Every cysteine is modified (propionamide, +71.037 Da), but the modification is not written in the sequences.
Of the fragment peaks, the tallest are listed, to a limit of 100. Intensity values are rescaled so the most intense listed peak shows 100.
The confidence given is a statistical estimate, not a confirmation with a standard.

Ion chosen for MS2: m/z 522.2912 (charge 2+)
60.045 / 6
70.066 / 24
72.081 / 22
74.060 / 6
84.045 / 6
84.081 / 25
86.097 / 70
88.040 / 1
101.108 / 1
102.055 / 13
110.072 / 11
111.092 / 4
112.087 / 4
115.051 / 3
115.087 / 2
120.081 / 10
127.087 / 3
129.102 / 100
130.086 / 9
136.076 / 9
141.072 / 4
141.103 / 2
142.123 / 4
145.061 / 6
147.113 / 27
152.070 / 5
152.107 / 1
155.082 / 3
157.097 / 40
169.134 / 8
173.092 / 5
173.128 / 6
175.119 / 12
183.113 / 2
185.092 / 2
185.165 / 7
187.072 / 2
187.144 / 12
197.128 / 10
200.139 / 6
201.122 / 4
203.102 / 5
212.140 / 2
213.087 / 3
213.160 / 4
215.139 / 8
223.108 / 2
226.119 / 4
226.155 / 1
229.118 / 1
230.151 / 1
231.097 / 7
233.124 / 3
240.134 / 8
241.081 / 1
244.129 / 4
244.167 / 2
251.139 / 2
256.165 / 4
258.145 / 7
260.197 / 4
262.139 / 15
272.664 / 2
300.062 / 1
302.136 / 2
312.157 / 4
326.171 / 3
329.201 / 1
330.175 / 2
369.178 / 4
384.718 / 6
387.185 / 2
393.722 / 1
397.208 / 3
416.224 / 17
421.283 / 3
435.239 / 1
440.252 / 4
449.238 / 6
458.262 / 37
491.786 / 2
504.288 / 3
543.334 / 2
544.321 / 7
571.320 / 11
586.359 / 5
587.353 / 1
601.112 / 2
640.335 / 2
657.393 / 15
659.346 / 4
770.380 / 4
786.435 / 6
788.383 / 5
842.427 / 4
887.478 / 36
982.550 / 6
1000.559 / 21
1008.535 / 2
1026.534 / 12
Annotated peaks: y1 +K at 147.113, y2 +D at 262.139, y4 +PV at 458.262, y5 +K at 586.359, y6 +A at 657.393, y6++ at 329.201, y7 +E at 786.435, y7++ at 393.722, y8 +T at 887.478, b1 +[+43.0058]-L at 157.097, b2 +T at 258.145, b3 +E at 387.185, b8++ at 449.238, y1-NH3 at 130.086, y2-H2O at 244.129, y4-H2O at 440.252, y7-H2O++ at 384.718, y8-H2O++ at 435.239, b2-H2O at 240.134, b3-H2O at 369.178, a1 at 129.102, a2 at 230.151, PV-CO internal at 169.134, PV internal at 197.128, AK internal at 200.139, TE-CO internal at 203.102, TE-H2O internal at 213.087, KP internal at 226.155, TE internal at 231.097, TEA internal at 302.136, PVD internal at 312.157, immonium P at 70.066, immonium V at 72.081, immonium T at 74.060, immonium E-H2O at 84.045, immonium K-NH3 at 84.081, immonium L/I at 86.097, immonium D at 88.040, immonium K at 101.108, immonium E at 102.055
Call: [+43.0058]-LTEAKPVDK (probable)
Modified residues: carbamylation on the N-terminus
Elemental formula: C45H78N12O16
Calculated mass: 1042.5659 Da
Mass error: +1.9 ppm
Matched intensity: 66%
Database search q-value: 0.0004
Protein: Large ribosomal subunit protein bL12m (MRPL12, P52815)
Location: 134-142
Order taken from the database: P6-V7

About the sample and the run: Species of origin: Homo sapiens. Experimental condition: strain: SH-SY5Y; material: cell lysate tryptic digest (pooled, untreated cells); treatment: tyrosinase conversion; dose: tyrosinase:peptide 1:1. Peptides were produced with trypsin as the protease. Measured on Q Exactive.